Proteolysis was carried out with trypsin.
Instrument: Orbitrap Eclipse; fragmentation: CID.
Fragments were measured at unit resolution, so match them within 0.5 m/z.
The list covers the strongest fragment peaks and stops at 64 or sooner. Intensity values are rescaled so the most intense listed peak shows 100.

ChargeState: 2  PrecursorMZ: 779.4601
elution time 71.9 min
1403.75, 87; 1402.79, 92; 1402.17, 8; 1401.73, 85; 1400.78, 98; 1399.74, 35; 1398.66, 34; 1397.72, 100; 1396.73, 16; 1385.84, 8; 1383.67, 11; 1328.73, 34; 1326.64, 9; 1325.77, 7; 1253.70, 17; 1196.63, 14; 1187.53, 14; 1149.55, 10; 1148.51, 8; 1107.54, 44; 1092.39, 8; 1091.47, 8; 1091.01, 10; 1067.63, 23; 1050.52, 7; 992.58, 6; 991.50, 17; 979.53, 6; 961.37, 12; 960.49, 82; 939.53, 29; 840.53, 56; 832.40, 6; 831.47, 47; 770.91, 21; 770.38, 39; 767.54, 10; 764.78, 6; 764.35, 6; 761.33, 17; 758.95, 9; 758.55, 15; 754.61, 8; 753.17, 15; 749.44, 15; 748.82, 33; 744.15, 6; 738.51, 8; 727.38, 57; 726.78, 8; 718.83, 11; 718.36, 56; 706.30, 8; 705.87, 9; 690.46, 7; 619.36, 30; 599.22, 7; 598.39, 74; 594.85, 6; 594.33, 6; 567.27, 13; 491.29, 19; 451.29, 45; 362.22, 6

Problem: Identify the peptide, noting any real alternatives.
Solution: (+304.21)-GEQVLEFK(+304.21)
P(correct): 99%

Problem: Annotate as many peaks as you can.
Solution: b1 (362.22), y1 (451.29), b2 (491.29), y2 (598.39), y2 isotope (599.22), b3 (619.36), a4 (690.46), b4 (718.36), y3 (727.38), p-H2O²⁺ (770.38), b5 (831.47), b5 isotope (832.40), y4 (840.53), y5 (939.53), b6 (960.49), b6 isotope (961.37), y6-NH3 (1050.52), y6 (1067.63), b7 (1107.54), y7 (1196.63)

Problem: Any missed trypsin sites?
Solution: Zero missed sites.